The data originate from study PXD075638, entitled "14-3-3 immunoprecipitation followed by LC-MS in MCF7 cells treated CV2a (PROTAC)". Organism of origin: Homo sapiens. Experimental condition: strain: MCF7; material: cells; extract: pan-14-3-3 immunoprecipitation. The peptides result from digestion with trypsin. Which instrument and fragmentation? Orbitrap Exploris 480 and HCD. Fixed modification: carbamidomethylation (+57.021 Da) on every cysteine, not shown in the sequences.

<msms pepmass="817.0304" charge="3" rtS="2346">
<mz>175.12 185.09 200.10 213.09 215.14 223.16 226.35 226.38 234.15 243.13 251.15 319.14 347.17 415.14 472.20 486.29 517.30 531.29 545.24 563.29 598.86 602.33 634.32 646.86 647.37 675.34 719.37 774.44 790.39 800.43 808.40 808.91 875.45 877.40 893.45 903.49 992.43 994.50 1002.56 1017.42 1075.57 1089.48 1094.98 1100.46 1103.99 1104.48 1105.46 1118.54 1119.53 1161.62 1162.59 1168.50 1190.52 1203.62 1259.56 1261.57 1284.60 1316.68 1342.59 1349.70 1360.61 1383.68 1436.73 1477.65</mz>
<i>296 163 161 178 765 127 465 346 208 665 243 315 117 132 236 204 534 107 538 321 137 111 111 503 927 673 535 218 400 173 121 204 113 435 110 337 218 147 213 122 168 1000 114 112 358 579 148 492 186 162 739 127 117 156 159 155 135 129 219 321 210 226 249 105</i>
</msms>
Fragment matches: [(175.12, "y1+"), (347.17, "y3+"), (531.29, "y5+"), (675.34, "y7+"), (877.40, "y9+"), (992.43, "y10+"), (1089.48, "y11+"), (545.24, "y11++"), (1190.52, "y12+"), (1261.57, "y13+"), (1477.65, "y15+"), (1103.99, "y21++"), (1168.50, "y22++"), (243.13, "b2+"), (1259.56, "b11+"), (1360.61, "b12+"), (1094.98, "y21-H2O++"), (1342.59, "b12-H2O+"), (215.14, "a2+")]
Hits:
  IESYLNDHSEATPDSN[+0.9840]GSALGDR (98%)
Modifications: deamidation on N16
Precursor error: +0.7 ppm
Share of listed intensity explained: 35%
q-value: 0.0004
Species: Homo sapiens
Order taken from the database: S3-H8, S9-E10, S15-N16, G17-S18, A19-L20, G21-D22